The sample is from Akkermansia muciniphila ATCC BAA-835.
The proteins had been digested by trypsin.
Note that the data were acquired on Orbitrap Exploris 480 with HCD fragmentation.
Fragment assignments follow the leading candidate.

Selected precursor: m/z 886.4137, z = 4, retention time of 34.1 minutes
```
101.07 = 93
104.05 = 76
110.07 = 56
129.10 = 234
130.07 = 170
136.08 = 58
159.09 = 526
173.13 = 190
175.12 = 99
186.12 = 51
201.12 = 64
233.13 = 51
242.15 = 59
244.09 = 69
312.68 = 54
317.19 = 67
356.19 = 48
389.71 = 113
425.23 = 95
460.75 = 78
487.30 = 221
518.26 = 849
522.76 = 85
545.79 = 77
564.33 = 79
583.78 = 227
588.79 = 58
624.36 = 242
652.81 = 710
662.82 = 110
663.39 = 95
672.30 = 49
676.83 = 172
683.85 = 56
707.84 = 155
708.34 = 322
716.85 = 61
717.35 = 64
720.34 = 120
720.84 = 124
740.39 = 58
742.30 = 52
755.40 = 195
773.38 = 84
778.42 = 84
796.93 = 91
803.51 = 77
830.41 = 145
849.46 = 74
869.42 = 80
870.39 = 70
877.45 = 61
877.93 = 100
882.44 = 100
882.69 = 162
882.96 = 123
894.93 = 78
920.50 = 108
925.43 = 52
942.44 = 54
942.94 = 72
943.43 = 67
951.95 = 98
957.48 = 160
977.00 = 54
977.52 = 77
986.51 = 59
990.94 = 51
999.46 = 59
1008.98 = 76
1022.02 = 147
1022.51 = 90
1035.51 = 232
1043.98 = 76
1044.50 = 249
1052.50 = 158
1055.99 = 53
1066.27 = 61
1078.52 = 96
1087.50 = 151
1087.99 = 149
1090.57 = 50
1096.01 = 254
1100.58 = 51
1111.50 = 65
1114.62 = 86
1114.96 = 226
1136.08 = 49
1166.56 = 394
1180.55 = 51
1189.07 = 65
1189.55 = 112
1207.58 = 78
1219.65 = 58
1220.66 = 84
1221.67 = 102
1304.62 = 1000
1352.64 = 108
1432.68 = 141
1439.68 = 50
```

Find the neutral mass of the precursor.
Using (m/z − 1.00728) × 4, the mass is 3541.626 Da.

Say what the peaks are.
101.07 → a2
104.05 → imm(M)
110.07 → imm(H)
136.08 → imm(Y)
159.09 → imm(W)
175.12 → y1
186.12 → int(KG)
242.15 → b3
244.09 → int(NE)
312.68 → y6^2+
317.19 → y3
356.19 → int(NLQ)
389.71 → b8^2+
425.23 → b9^2+
460.75 → b10^2+
487.30 → y5
518.26 → b11^2+
522.76 → y10^2+
564.33 → b6
583.78 → b12^2+
624.36 → y6
652.81 → y12^2+
663.39 → b7
676.83 → b13^2+
707.84 → y13-H2O^2+
708.34 → y13-NH3^2+
716.85 → y13^2+
717.35 → y13^2+ 13C
720.34 → b14^2+
720.84 → b14^2+ 13C
755.40 → y7
773.38 → y14^2+
778.42 → b8
830.41 → y15^2+
849.46 → b9
869.42 → y8-NH3
894.93 → y16^2+
920.50 → b10
942.94 → y17-H2O^2+
943.43 → y17-NH3^2+
951.95 → y17^2+
957.48 → y9
990.94 → b19-NH3^2+
1008.98 → y18^2+
1035.51 → b11
1043.98 → y19-NH3^2+
1044.50 → y10
1052.50 → y19^2+
1055.99 → b20^2+
1087.50 → y20-NH3^2+
1096.01 → y20^2+
1111.50 → b21-NH3^2+
1166.56 → b12
1180.55 → y21-NH3^2+
1189.55 → y11-H2O
1207.58 → y11
1304.62 → y12
1352.64 → b13
1432.68 → y13
1439.68 → b14

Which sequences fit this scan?
GALKGHVDAADMWSSNNENLQPYSAMMHGLAAR [0.99]

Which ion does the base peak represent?
m/z 1304.62 is identified as y12, representing the last 12 residues (PYSAMMHGLAAR), charge 1+.

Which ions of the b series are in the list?
b3, b6, b7, b8, b9, b10, b11, b12, b13, b14 and b20.

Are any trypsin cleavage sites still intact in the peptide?
Yes; the enzyme missed 1, after K4.